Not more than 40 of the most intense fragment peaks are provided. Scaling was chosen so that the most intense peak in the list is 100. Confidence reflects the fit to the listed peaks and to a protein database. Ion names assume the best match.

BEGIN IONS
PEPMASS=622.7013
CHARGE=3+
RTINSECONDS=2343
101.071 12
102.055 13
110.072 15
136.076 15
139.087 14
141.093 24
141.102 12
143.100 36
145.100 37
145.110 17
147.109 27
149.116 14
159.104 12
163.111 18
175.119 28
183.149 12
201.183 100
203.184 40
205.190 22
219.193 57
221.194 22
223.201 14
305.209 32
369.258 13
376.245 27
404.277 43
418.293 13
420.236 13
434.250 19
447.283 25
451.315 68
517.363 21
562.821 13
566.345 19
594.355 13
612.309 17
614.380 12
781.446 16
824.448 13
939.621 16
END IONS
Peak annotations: 175.119: y1 | 369.258: b1++ | 562.821: b4++ | 101.071: imm(Q) | 102.055: imm(E)
Sequence: [+304.2054]-K[+304.2054]EEELQAALAR - 0.65

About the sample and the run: Source species: Homo sapiens. Tissue ground in liquid nitrogen, extracted in SDS/DTT/Tris buffer at 95 °C with sonication, tryptic digestion, iTRAQ labelling, LC-MS/MS on a Q Exactive. Sample conditions: material: uterosacral ligament connective tissue. For digestion, trypsin was used. Acquired on Q Exactive.